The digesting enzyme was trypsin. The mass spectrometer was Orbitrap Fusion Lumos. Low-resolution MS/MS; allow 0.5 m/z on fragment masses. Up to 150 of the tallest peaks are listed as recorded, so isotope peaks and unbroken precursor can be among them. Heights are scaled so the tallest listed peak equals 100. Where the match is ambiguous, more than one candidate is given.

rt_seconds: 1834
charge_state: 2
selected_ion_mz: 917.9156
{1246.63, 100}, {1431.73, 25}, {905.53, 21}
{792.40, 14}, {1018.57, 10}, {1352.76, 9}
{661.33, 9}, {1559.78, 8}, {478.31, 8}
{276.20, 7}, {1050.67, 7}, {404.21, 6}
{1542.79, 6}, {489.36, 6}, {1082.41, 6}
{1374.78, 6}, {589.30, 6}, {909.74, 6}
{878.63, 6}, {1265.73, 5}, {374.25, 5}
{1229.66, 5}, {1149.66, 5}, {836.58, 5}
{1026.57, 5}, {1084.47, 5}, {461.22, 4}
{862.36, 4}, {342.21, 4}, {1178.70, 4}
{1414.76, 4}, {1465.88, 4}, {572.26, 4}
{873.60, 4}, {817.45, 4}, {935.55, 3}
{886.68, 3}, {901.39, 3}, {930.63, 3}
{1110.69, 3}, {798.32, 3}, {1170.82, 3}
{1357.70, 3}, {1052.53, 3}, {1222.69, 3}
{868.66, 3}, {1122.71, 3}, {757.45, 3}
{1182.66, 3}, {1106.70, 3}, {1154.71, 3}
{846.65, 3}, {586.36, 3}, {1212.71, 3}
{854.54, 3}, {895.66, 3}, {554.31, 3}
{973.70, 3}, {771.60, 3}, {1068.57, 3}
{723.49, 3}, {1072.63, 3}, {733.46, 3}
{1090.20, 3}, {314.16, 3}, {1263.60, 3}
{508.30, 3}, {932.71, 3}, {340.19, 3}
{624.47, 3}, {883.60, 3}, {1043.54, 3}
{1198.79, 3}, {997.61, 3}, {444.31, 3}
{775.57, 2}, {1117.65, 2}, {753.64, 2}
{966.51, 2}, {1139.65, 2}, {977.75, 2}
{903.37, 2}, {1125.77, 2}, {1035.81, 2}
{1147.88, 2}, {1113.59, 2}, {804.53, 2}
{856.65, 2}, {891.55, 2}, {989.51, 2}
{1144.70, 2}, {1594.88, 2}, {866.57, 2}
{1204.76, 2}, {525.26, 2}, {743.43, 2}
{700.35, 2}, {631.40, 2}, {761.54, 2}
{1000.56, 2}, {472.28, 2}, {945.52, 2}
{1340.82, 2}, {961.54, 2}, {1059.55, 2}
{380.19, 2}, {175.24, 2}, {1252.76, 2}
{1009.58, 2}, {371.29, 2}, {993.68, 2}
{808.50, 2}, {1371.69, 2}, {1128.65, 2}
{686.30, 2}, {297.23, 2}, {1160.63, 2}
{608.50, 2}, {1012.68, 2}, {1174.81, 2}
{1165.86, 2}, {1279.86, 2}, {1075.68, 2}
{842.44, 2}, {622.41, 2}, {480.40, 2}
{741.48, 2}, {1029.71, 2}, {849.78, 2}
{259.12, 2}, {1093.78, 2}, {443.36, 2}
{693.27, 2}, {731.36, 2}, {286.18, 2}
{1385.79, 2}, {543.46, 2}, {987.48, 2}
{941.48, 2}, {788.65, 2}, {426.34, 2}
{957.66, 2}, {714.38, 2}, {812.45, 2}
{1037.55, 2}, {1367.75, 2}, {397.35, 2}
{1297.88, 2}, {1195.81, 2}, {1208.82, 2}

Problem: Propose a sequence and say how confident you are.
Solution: M(ox)QQGQPMIIMGDDAQR
Chance of being right: 99%

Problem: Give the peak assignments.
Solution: 175.24: y1; 259.12: b2-NH3; 276.20: b2; 374.25: y3; 404.21: b3; 461.22: b4; 472.28: y4-NH3; 489.36: y4; 572.26: b5-NH3; 586.36: y5-H2O; 589.30: b5; 661.33: y6; 686.30: b6; 792.40: y7; 817.45: b7; 905.53: y8; 1000.56: y9-H2O; 1018.57: y9; 1026.57: b9-NH3; 1043.54: b9; 1149.66: y10; 1229.66: y11-NH3; 1246.63: y11; 1357.70: y12-NH3; 1374.78: y12; 1431.73: y13; 1542.79: y14-NH3; 1559.78: y14

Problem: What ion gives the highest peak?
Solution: The peak at m/z 1246.63 comes from y11, that is, the last 11 residues (PMIIMGDDAQR), charge 1+.

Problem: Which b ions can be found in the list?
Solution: b2, b3, b4, b5, b6, b7 and b9.

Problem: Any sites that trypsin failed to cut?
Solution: Missed cleavages: none.